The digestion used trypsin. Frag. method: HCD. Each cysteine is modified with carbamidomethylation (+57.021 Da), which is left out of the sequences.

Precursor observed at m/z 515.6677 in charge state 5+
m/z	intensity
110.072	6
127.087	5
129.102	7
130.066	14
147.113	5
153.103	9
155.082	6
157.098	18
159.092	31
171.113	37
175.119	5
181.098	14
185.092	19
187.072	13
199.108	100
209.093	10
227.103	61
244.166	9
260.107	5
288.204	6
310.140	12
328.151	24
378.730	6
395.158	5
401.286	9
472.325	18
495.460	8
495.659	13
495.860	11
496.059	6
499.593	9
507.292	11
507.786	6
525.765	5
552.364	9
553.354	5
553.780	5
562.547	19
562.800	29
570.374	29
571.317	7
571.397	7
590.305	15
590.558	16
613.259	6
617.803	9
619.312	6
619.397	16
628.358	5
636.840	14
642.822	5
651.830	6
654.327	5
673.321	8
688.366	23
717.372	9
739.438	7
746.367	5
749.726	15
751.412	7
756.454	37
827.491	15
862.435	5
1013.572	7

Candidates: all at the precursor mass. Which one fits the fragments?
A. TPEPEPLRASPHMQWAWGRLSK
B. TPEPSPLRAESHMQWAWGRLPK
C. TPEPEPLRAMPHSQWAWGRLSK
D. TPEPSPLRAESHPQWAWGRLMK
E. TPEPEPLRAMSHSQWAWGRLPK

Answer B: TPEPSPLRAESHMQWAWGRLPK. The b and y ion matches total 6 for A, 17 for B, 5 for C, 9 for D and 13 for E.

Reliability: very strong, 99%
Assignments:
  199.11 b2
  227.10 int. PE
  171.11 a2
  756.45 y6
  159.09 imm W
  562.80 y9-NH3²⁺
  570.37 y5
  328.15 b3
  688.37 y17³⁺
  185.09 int. PS
  157.10 int. PS-CO
  827.49 y7
  749.73 y19³⁺
  636.84 y10²⁺
  181.10 b2-H2O
  495.66 y21⁵⁺ isotope
  310.14 b3-H2O
  507.29 y8²⁺
  495.86 y21⁵⁺ 2nd isotope
  209.09 int. PE-H2O
  717.37 y18³⁺
  244.17 y2
  499.59 y12³⁺
  495.46 y21⁵⁺
  1013.57 y8
  129.10 y1-H2O
  571.32 y9²⁺
  110.07 imm H
  496.06 y21⁵⁺ 3rd isotope
  378.73 y6²⁺
  651.83 b12²⁺
  147.11 y1
  642.82 b12-H2O²⁺
  260.11 int. MQ